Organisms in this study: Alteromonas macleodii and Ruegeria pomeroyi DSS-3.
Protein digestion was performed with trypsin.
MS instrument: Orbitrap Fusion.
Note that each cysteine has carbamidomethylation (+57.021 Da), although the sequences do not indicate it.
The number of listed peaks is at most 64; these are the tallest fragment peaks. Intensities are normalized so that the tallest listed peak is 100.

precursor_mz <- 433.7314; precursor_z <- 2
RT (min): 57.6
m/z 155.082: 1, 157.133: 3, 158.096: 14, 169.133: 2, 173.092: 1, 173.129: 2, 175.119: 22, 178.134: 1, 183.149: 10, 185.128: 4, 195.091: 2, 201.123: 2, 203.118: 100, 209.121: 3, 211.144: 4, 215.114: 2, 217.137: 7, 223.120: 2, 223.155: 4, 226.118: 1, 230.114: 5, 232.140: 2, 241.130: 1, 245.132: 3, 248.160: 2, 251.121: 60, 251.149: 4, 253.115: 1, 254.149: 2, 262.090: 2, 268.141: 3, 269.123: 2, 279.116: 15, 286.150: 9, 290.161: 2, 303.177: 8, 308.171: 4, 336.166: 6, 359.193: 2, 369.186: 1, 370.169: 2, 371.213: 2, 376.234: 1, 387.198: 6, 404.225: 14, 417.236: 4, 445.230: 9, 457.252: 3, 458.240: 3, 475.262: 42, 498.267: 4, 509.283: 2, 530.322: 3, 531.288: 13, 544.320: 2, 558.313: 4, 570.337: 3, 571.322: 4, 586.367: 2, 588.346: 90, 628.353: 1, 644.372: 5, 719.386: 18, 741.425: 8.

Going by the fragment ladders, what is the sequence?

The precursor has m/z 433.7314 and charge 2+, which gives a neutral mass of 865.448 Da.

Beginning at water plus a proton (19.018), read the y ions from the C-terminus:
y1 175.119: +156.101 = R
y2 303.177: +128.058 = Q
y3 404.225: +101.048 = T
y4 475.262: +71.037 = A
y5 588.346: +113.084 = L/I
y6 719.386: +131.040 = M
Mass difference, last y ion to MH+: 147.07 = F

The spectrum is assigned to FMLATQR, calculated mass 865.448 Da. The mass differences alone cannot distinguish L from I.

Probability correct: 99%
Fragment matches: 175.119 [y1], 303.177 [y2], 404.225 [y3], 475.262 [y4], 588.346 [y5], 719.386 [y6], 279.116 [b2], 286.150 [y2-NH3], 387.198 [y3-NH3], 457.252 [y4-H2O], 458.240 [y4-NH3], 570.337 [y5-H2O], 571.322 [y5-NH3], 445.230 [b4-H2O], 251.121 [a2], 155.082 [int. AT-H2O], 157.133 [int. LA-CO], 173.092 [int. AT], 185.128 [int. LA], 217.137 [int. ML-CO], 230.114 [int. TQ], 245.132 [int. ML]